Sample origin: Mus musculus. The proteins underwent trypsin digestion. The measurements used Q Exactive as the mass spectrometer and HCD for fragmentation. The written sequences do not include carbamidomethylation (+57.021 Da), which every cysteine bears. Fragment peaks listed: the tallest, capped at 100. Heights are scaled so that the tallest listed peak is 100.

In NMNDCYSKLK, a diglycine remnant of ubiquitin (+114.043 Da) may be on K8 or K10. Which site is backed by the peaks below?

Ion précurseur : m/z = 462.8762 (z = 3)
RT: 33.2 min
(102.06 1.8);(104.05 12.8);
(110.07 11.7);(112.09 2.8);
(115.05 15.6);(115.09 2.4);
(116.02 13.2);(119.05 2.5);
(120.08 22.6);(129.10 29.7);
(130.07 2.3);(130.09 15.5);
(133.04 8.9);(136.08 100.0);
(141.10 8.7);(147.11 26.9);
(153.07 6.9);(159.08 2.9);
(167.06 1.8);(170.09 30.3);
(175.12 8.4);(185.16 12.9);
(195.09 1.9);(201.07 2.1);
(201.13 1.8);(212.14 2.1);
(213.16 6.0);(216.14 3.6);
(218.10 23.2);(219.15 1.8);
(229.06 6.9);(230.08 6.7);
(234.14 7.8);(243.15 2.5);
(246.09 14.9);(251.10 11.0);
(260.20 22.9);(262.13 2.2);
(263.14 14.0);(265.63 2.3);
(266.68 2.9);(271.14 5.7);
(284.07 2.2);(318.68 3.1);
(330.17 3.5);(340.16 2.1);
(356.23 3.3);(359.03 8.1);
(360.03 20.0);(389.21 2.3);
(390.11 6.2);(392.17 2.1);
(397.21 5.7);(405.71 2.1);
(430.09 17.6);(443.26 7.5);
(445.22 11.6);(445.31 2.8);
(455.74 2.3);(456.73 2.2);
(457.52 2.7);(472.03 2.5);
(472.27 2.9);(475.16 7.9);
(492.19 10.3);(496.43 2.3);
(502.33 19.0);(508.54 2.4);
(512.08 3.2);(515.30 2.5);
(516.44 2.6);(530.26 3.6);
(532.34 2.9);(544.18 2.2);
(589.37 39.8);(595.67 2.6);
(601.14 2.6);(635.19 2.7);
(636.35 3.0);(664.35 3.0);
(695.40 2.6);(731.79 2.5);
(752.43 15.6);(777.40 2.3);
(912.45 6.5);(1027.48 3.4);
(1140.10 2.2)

Modification site K8, peptide NMNDCYSK[GG]LK. Agreement with y1 at 147.11 and y2 at 260.20 is found for K8 but not for K10.

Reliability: confident
Annotated peaks:
| m/z | ion |
|---|---|
| 147.11 | y1 +K |
| 260.20 | y2 +L |
| 502.33 | y3 +K[GG] |
| 589.37 | y4 +S |
| 752.43 | y5 +Y |
| 912.45 | y6 +C |
| 456.73 | y6^2+ |
| 1027.48 | y7 +D |
| 246.09 | b2 +NM |
| 475.16 | b4 +ND |
| 635.19 | b5 +C |
| 129.10 | y1-H2O |
| 130.09 | y1-NH3 |
| 229.06 | b2-NH3 |
| 218.10 | a2 |
| 230.08 | ND internal |
| 251.10 | YS internal |
| 330.17 | SK[GG] internal |
| 356.23 | K[GG]L internal |
| 390.11 | NDC internal |
| 443.26 | SK[GG]L internal |
| 104.05 | Imm-M |
| 133.04 | Imm-C(cam) |
| 136.08 | Imm-Y |